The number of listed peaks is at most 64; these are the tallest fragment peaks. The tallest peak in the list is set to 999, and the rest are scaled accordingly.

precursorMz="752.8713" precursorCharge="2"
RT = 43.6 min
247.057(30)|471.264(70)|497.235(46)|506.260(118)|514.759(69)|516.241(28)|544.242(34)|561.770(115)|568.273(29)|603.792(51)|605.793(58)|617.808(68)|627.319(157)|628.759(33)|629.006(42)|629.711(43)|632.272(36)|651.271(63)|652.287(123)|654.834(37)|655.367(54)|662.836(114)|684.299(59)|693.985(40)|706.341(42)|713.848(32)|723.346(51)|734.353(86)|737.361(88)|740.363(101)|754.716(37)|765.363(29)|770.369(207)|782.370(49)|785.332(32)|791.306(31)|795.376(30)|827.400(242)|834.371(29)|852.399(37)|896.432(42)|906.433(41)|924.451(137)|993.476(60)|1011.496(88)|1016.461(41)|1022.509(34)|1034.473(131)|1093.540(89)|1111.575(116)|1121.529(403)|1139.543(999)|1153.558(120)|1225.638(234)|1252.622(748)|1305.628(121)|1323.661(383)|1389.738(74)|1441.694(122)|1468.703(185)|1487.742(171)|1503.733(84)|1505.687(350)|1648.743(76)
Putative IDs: {"SQVRPSDGPSQIAY": 0.99}
Modified residues: none
Calculated mass: 1503.7318 Da
Bond coverage: 8 of 13
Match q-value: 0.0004
Taxon: Homo sapiens
Neutral mass: 1503.728 Da
Assignments:
247.057(30) unassigned|471.264(70) b4|497.235(46) b10-H2O++|506.260(118) unassigned|514.759(69) unassigned|516.241(28) unassigned|544.242(34) unassigned|561.770(115) b11-NH3++|568.273(29) unassigned|603.792(51) unassigned|605.793(58) unassigned|617.808(68) b12-H2O++|627.319(157) unassigned|628.759(33) unassigned|629.006(42) unassigned|629.711(43) unassigned|632.272(36) unassigned|651.271(63) unassigned|652.287(123) unassigned|654.834(37) unassigned|655.367(54) unassigned|662.836(114) unassigned|684.299(59) unassigned|693.985(40) unassigned|706.341(42) unassigned|713.848(32) unassigned|723.346(51) unassigned|734.353(86) unassigned|737.361(88) unassigned|740.363(101) unassigned|754.716(37) unassigned|765.363(29) unassigned|770.369(207) b7|782.370(49) unassigned|785.332(32) unassigned|791.306(31) unassigned|795.376(30) unassigned|827.400(242) b8|834.371(29) unassigned|852.399(37) unassigned|896.432(42) unassigned|906.433(41) b9-H2O|924.451(137) b9|993.476(60) b10-H2O|1011.496(88) b10|1016.461(41) y10-H2O|1022.509(34) unassigned|1034.473(131) y10|1093.540(89) unassigned|1111.575(116) unassigned|1121.529(403) b11-H2O|1139.543(999) b11|1153.558(120) unassigned|1225.638(234) unassigned|1252.622(748) b12|1305.628(121) unassigned|1323.661(383) b13|1389.738(74) unassigned|1441.694(122) unassigned|1468.703(185) unassigned|1487.742(171) unassigned|1503.733(84) unassigned|1505.687(350) unassigned|1648.743(76) unassigned

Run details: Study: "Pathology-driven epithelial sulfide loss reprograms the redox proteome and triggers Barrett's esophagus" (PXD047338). Source species: Homo sapiens. Proteolysis: trypsin. Source instrument: timsTOF Pro 2.